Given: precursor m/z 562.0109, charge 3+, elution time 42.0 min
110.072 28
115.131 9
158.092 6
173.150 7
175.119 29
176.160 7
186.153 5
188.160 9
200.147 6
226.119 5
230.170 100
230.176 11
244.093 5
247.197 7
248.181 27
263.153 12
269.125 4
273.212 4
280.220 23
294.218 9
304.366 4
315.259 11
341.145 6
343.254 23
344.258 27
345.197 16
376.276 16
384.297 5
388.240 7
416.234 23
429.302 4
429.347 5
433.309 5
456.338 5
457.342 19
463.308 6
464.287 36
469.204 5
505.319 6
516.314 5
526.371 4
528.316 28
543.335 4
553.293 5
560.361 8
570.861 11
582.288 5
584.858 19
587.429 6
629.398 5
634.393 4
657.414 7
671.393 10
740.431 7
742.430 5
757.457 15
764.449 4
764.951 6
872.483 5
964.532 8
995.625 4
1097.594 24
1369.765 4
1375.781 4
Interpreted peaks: y1+ +R (175.119), y4+ +VIE (516.314), y5+ +L (629.398), y6+ +Q (757.457), y7+ +D (872.483), y9+ +PQ (1097.594), b1+ +[+229.1629]-K[+229.1629] (587.429), b1++ (294.218), b4++ +PQD (464.287), b5++ +Q (528.316), b6++ +L (584.858), b7++ +V (634.393), y1-NH3+ (158.092), y6-NH3+ (740.431), int(PQD) (341.145), int(PQDQ) (469.204), int(PQDQL) (582.288), intact tag (230.170)
Top hit: [+229.1629]-K[+229.1629]PQDQLVIER, secure
Molecular formula: C69[13C]8H132N18[15N]2O21 | Theoretical neutral mass: 1683.0085 Da | Error: +1.4 ppm | Cleavages seen: 7 of 9 | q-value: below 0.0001 | Protein match: LIM domain only protein 7 (LMO7, Q8WWI1)

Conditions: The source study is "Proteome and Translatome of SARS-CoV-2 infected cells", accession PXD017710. Sample source (organism): Homo sapiens. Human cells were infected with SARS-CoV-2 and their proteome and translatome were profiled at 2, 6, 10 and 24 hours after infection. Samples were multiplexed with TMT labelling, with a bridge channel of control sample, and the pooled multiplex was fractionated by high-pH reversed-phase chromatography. Conditions of this sample: run type: fraction series; material: cells; fraction: 4. Enzyme used for proteolysis: trypsin. The mass spectrometer used was Q Exactive HF, with HCD as the fragmentation method.